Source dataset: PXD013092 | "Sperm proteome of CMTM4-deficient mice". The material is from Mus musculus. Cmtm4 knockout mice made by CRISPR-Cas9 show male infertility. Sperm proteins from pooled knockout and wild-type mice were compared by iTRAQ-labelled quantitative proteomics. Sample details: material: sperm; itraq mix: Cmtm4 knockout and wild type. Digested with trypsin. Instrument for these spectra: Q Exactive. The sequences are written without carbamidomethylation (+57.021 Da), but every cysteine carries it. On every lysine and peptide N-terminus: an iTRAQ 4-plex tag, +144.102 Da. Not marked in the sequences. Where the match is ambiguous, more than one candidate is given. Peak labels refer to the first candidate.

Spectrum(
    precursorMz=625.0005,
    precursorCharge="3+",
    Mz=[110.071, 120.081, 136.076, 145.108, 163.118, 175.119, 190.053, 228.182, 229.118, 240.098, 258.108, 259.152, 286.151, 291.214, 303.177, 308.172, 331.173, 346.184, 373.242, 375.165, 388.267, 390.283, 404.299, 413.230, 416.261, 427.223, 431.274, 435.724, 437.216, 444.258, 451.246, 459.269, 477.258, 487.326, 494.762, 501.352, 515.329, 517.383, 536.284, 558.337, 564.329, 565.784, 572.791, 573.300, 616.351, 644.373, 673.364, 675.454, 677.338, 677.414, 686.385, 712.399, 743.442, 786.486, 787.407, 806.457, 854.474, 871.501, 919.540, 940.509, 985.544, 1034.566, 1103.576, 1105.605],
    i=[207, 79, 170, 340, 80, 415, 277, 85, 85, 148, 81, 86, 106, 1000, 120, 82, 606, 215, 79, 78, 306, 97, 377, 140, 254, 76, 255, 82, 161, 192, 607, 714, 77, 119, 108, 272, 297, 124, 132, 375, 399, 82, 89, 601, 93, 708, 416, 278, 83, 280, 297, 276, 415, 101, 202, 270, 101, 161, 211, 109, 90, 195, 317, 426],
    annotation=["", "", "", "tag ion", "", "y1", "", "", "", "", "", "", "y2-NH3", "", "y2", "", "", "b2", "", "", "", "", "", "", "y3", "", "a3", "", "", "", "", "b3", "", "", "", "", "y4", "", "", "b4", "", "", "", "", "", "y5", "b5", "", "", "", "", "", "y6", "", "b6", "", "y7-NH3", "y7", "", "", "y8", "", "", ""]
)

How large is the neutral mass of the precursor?
1871.980 Da; that is (m/z − 1.00728) times 3.

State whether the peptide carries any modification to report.
No, none to report.

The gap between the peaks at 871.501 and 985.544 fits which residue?
Gap: 114.043 | Match: asparagine (N) | Residue mass: 114.043

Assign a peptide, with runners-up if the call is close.
SNLVDNTNQVEVLQR
Est. probability: 99%

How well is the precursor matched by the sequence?
Calc. m/z 625.0014, error -1.4 ppm.

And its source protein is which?
ATP-dependent RNA helicase DDX19A (Ddx19a, Q61655), residues 67 to 81; the same sequence is also encoded elsewhere (other genes: 1).

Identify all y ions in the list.
y1, y2, y3, y4, y5, y6, y7 and y8.